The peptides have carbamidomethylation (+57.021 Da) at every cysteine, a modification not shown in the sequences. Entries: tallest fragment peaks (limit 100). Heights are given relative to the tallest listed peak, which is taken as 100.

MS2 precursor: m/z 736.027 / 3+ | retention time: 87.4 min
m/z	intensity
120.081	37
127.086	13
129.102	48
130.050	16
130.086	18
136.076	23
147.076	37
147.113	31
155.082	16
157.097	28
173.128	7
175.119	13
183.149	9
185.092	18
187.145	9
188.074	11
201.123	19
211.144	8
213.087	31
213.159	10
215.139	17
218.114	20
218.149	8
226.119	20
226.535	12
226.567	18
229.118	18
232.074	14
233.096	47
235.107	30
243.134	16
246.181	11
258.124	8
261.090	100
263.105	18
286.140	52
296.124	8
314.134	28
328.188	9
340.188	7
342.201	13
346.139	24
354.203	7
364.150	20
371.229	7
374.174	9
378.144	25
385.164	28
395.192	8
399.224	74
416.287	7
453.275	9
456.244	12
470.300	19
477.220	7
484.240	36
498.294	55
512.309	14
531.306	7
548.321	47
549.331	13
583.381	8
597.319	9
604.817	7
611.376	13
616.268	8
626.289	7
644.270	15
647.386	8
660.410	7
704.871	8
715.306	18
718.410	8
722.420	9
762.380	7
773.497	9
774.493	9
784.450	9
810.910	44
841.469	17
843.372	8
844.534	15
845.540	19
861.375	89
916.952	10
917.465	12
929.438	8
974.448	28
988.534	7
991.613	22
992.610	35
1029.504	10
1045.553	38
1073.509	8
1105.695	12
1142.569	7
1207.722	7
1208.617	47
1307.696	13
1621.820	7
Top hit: MELPDPDTVYGFGHVPLYR (prob. 99%)
Mods: none | Elemental formula: C102H148N24O29S | Monoisotopic mass: 2205.0565 Da | Share of listed intensity explained: 28% | Protein: Dehydrogenase (Ferpe_2053, H9UF06) | Location: 289-307 | Organism: Fervidobacterium pennivorans | Measured neutral mass: 2205.059 Da | Cleavage: one end was not made by the enzyme | Order taken from the database: M1-E2, P4-D5, P16-Y18
Annotation: immonium F (120.081), immonium Y (136.076), y_1 (175.119), a_2 (233.096), b_2 (261.090), int(PDT-H2O) (296.124), int(PDT) (314.134), int(ELP) (340.188), b_3 (374.174), y_4 (548.321), y_10++ (604.817), y_5 (647.386), y_12++ (704.871), y_13++ (762.380), y_6 (784.450), y_14++ (810.910), y_7 (841.469), y_16++ (916.952), y_8 (988.534), y_18-NH3++ (1029.504), y_9 (1045.553), y_10 (1208.617), y_11 (1307.696)

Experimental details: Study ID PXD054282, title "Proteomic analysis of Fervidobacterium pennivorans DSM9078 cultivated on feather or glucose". Sample from Fervidobacterium pennivorans DSM 9078. The sample: strain: DSM 9078; genome: CP003260. Digest: trypsin. For these measurements the instrument was Orbitrap Exploris 480.